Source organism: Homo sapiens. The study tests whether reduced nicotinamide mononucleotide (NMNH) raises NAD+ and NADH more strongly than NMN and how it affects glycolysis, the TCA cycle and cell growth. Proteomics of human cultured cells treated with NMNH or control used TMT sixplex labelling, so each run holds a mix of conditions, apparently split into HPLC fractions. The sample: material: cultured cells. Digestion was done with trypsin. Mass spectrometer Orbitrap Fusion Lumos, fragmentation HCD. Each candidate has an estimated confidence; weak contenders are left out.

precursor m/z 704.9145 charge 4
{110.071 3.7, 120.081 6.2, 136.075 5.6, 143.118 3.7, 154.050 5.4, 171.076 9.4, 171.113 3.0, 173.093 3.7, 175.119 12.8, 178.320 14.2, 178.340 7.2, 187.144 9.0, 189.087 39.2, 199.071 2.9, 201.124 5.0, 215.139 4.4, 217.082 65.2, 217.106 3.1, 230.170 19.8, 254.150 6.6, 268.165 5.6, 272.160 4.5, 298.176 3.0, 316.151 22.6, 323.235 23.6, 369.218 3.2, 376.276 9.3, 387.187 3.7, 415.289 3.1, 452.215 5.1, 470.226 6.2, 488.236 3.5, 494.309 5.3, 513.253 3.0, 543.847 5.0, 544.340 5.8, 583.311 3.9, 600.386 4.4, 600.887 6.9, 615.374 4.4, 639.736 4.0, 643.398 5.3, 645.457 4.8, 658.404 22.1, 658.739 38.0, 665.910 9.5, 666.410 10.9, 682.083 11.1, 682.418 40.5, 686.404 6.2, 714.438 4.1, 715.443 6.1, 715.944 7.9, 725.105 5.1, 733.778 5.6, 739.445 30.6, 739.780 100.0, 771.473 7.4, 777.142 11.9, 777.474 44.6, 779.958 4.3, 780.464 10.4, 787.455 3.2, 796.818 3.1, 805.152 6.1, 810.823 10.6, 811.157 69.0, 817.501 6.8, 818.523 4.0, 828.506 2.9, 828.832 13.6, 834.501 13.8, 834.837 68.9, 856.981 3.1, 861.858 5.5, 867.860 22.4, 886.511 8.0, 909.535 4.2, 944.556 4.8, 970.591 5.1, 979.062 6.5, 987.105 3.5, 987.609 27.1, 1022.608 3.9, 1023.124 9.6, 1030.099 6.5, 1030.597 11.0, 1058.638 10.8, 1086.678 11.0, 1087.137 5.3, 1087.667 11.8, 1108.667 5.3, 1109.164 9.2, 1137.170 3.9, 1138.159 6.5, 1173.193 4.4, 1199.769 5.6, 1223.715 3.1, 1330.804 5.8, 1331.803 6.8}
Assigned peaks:
y1 +R: 175.119
y3 +K[+229.1629]I: 645.457
y3^2+: 323.235
y5 +GD: 817.501
y7 +GI: 987.609
y7^2+: 494.309
y8 +V: 1086.678
y8^2+: 543.847
y9 +L: 1199.769
y9^2+: 600.386
y10 +M: 1330.804
y10^2+: 665.910
y11^2+ +V: 715.443
y12^2+ +E: 779.958
y14^2+ +GK[+229.1629]: 987.105
y14^3+: 658.404
y15^2+ +A: 1022.608
y15^3+: 682.083
y17^2+ +TA: 1108.667
y17^3+: 739.445
y18^3+ +L: 777.142
y19^3+ +T: 810.823
y20^3+ +A: 834.501
b2 +SE: 217.082
b3 +V: 316.151
b4 +A: 387.187
b5 +T: 488.236
y7-17: 970.591
b2-18: 199.071
b5-18: 470.226
b6-18: 583.311
b15-18^2+: 856.981
a2: 189.087
internal VAT-18: 254.150
internal VAT: 272.160
internal GK[+229.1629]EV: 643.398
cleaved tag: 230.170
y14^3+ 13C: 658.739
y10^2+ 13C: 666.410
y11^2+ 13C: 715.944
y17^2+ 13C: 1109.164
y10 13C: 1331.803
Assignment: SEVATLTAAGK[+229.1629]EVMLVGIGDK[+229.1629]IR
Match confidence: 0.99
PTMs: a TMT 6/10/11-plex tag on K11 and a TMT 6/10/11-plex tag on K21; Molecular formula: C118[13C]8H220N30[15N]2O37S; Calculated mass: 2815.6247 Da; Error: +1.5 ppm; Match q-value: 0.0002